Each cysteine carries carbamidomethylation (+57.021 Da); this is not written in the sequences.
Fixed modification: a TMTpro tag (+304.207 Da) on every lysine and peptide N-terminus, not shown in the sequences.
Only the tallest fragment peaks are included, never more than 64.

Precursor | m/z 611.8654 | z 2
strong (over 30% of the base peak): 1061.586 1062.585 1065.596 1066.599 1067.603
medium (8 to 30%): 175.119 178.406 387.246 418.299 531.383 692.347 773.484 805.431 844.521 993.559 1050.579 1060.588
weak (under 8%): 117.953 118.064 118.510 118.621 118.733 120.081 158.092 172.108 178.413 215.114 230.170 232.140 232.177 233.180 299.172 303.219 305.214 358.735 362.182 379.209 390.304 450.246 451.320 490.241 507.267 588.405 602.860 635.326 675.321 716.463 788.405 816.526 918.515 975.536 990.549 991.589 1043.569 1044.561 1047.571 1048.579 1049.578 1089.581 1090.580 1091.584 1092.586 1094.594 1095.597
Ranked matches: {"LLGQGAFGR": 0.99}
Mods: only the fixed ones
Theoretical neutral mass: 1221.7154 Da
Error: +0.7 ppm
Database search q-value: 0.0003
Order not shown by the fragments: none
Ion assignments: 175.119: y1; 232.140: y2; 379.209: y3; 450.246: y4; 507.267: y5; 635.326: y6; 692.347: y7; 805.431: y8; 418.299: b1; 531.383: b2; 588.405: b3; 716.463: b4; 773.484: b5; 844.521: b6; 991.589: b7; 158.092: y1-NH3; 215.114: y2-NH3; 362.182: y3-NH3; 490.241: y5-NH3; 675.321: y7-NH3; 788.405: y8-NH3; 390.304: a1; 816.526: a6; 602.860: p-H2O²⁺; 299.172: internal LGQ; 120.081: F immonium; 305.214: cleaved tag

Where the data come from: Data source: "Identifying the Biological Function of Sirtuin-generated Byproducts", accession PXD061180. The material is from Homo sapiens. Experimental condition: strain: HCT116; material: cell lysate; extract: soluble fraction after 48-58 °C heat gradient; multiplexed treatments: water control, O-acetyl-ADP-ribose, ADP-ribose, nicotinamide, NAD, AMP (1 mM each). The protease here was trypsin. These are HCD spectra acquired on Orbitrap Fusion Lumos.